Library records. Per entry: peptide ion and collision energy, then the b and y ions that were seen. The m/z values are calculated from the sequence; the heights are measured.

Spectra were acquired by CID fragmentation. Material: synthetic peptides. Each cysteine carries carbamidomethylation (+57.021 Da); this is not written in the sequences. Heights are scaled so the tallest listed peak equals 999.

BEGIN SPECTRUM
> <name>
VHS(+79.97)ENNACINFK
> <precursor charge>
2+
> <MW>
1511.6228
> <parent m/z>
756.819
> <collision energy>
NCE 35
M/Z|Height|label
237.135|80|b2
294.181|20|y2
408.224|80|y3
521.308|60|y4
533.176|10|b4
610.232|20|b10(2+)
647.219|20|b5
681.339|100|y5
683.766|30|b11(2+)
707.284|999|y11(2+)
832.299|50|b7
866.419|30|y7
980.462|60|y8
992.329|30|b8
1105.413|60|b9
1109.504|70|y9
1219.456|30|b10
1276.503|160|y10
1366.525|20|b11
END SPECTRUM

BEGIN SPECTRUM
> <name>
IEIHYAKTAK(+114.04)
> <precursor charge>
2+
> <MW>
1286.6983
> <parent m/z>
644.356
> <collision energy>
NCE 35
M/Z|Height|label
243.134|160|b2
261.156|250|y1
332.193|70|y2
356.218|40|b3
433.241|140|y3
466.751|929|y7(2+)
493.277|290|b4
514.282|50|b9(2+)
523.293|999|y8(2+)
561.336|180|y4
587.814|460|y9(2+)
632.373|919|y5
656.340|250|b5
727.377|180|b6
795.436|949|y6
855.472|120|b7
932.495|340|y7
956.520|50|b8
1027.557|230|b9
1045.579|100|y8
END SPECTRUM

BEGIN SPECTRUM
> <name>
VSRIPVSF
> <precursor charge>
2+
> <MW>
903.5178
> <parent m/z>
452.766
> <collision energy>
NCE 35
M/Z|Height|label
166.086|310|y1
187.108|20|b2
253.118|729|y2
277.176|20|b5(2+)
326.711|40|b6(2+)
343.209|140|b3
352.187|10|y3
370.227|200|b7(2+)
403.232|20|y7(2+)
456.293|120|b4
553.346|40|b5
562.324|30|y5
652.414|999|b6
718.425|40|y6
739.446|440|b7
805.457|40|y7
END SPECTRUM

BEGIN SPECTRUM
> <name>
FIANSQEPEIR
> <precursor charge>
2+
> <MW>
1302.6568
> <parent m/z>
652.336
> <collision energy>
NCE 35
M/Z|Height|label
261.160|170|b2
288.203|100|y2
332.197|80|b3
417.246|20|y3
429.719|30|y7(2+)
446.240|60|b4
486.741|10|y8(2+)
514.298|819|y4
522.259|210|y9(2+)
533.272|60|b5
578.801|40|y10(2+)
643.341|999|y5
661.330|20|b6
771.400|200|y6
790.373|210|b7
858.432|220|y7
972.474|220|y8
1016.468|60|b9
1043.512|529|y9
1129.552|100|b10
END SPECTRUM

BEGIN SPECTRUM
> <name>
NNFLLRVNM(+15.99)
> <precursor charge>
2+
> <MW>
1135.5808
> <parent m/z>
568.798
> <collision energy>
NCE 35
M/Z|Height|label
166.053|324|y1
229.093|324|b2
268.136|169|y4(2+)
280.096|380|y2
376.162|886|b3
379.165|239|y3
379.719|183|b6(2+)
381.221|28|y6(2+)
429.253|56|b7(2+)
454.755|239|y7(2+)
486.275|183|b8(2+)
489.246|394|b4
511.776|155|y8(2+)
535.266|886|y4
602.330|239|b5
648.350|999|y5
758.431|310|b6
761.434|886|y6
857.499|676|b7
908.502|535|y7
971.542|732|b8
END SPECTRUM

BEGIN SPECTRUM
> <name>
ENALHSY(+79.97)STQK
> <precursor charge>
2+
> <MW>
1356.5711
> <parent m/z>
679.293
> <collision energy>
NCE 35
M/Z|Height|label
244.093|20|b2
275.171|40|y2
315.130|130|b3
376.219|50|y3
428.214|60|b4
448.171|10|b7(2+)
463.251|100|y4
465.689|549|y7(2+)
522.232|300|y8(2+)
557.750|300|y9(2+)
565.273|250|b5
606.240|70|b10(2+)
614.772|260|y10(2+)
652.305|400|b6
706.281|190|y5
793.313|999|y6
895.335|50|b7
930.372|889|y7
982.367|30|b8
1043.456|130|y8
1083.414|20|b9
1114.493|50|y9
1211.473|170|b10
END SPECTRUM

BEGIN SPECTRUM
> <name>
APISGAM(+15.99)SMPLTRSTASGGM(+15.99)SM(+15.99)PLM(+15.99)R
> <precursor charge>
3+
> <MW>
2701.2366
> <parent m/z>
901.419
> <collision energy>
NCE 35
M/Z|Height|label
282.181|26|b3
369.213|53|b4
426.235|26|b5
497.272|53|b6
532.291|184|y4
557.738|26|y10(2+)
643.781|26|y12(2+)
644.307|79|b7
665.336|53|b13(2+)
679.327|53|y5
708.852|53|b14(2+)
731.339|79|b8
759.376|53|b15(2+)
765.347|131|y14(2+)
766.359|79|y6
794.895|184|b16(2+)
815.871|131|y15(2+)
838.411|131|b17(2+)
862.380|237|b9
866.921|105|b18(2+)
872.413|158|y16(2+)
913.394|53|y7
920.939|683|y17(2+)
959.432|26|b10
968.950|79|b20(2+)
970.415|105|y8
986.460|263|y18(2+)
1012.466|53|b21(2+)
1027.437|131|y9
1029.976|394|y19(2+)
1072.517|131|b11
1085.984|289|b22(2+)
1103.493|526|y20(2+)
1114.469|184|y10
1139.012|210|y21(2+)
1167.523|526|y22(2+)
1173.564|53|b12
1185.506|105|y11
1211.039|999|y23(2+)
1267.581|237|y24(2+)
1286.554|26|y12
END SPECTRUM

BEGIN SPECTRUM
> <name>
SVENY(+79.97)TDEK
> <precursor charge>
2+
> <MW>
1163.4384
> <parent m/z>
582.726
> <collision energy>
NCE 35
M/Z|Height|label
187.108|240|b2
276.155|160|y2
316.150|100|b3
391.182|70|y3
430.193|50|b4
489.676|999|y7(2+)
492.230|300|y4
539.210|90|y8(2+)
673.223|150|b5
735.260|230|y5
774.271|20|b6
849.303|709|y6
889.298|180|b7
978.345|829|y7
1018.340|50|b8
END SPECTRUM

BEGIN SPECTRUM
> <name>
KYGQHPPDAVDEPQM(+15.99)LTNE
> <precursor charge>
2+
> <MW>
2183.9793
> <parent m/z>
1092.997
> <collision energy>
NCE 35
M/Z|Height|label
476.235|16|y4
477.246|16|b4
614.305|442|b5
623.271|49|y5
711.357|33|b6
781.865|49|b14(2+)
848.382|442|y7
855.383|131|b15(2+)
911.925|360|b16(2+)
918.907|16|y16(2+)
923.437|426|b8
947.418|98|y17(2+)
962.449|360|b17(2+)
977.424|328|y8
994.474|98|b9
1019.470|426|b18(2+)
1028.949|164|y18(2+)
1191.520|49|y10
1208.569|999|b11
1262.557|164|y11
1337.612|672|b12
1434.665|16|b13
1474.637|33|y13
1562.723|98|b14
1571.689|508|y14
1708.748|33|y15
1709.759|49|b15
END SPECTRUM